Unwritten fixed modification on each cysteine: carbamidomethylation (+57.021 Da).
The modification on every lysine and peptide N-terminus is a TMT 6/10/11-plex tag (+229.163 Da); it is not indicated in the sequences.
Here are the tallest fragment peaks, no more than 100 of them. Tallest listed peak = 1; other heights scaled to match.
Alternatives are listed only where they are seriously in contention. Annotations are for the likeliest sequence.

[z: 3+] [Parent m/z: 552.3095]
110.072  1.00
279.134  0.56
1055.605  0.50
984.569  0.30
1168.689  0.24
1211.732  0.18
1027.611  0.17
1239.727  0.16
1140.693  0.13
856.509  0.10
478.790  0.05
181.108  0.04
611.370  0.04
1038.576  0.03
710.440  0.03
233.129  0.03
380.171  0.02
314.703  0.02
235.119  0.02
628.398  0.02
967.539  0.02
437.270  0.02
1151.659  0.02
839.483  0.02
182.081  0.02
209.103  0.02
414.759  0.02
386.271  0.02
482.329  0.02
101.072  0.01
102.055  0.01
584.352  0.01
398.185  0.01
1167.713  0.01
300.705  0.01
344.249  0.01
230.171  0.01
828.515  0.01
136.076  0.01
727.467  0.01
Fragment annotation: 101.07 imm Q | 102.06 imm E | 110.07 imm H | 136.08 imm Y | 181.11 int AH-CO | 182.08 y1 | 209.10 int AH | 230.17 intact tag | 235.12 int HP | 279.13 y2 | 314.70 b3(2+) | 386.27 b1 | 398.19 y3-H2O | 482.33 b2-NH3 | 611.37 b3-NH3 | 628.40 b3 | 710.44 b4-NH3 | 727.47 b4 | 828.52 a5 | 839.48 b5-NH3 | 856.51 b5 | 967.54 b6-NH3 | 984.57 b6 | 1027.61 a7 | 1038.58 b7-NH3 | 1055.61 b7 | 1140.69 a8 | 1151.66 b8-NH3 | 1168.69 b8 | 1211.73 a9 | 1239.73 b9
Leading candidate: RIEVEQALAHPY
Confidence in the match: 0.99
Modifications: only the fixed ones; Formula: C72[13C]4H120N19[15N]O21; Precursor error: +1.5 ppm; Bonds covered: 10 of 11; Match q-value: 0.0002; Protein: Mitogen-activated protein kinase 1 (MAPK1, P28482); Organism: Homo sapiens; Specificity: one end was not made by the enzyme

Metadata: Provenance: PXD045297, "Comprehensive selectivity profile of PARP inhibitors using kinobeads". The sample was sourced from Homo sapiens. The sample: material: lysate mix of HEK293, K-562, HepG2 cells and placenta; method: kinobeads pull-down, TMT labelled. The peptides result from digestion with trypsin.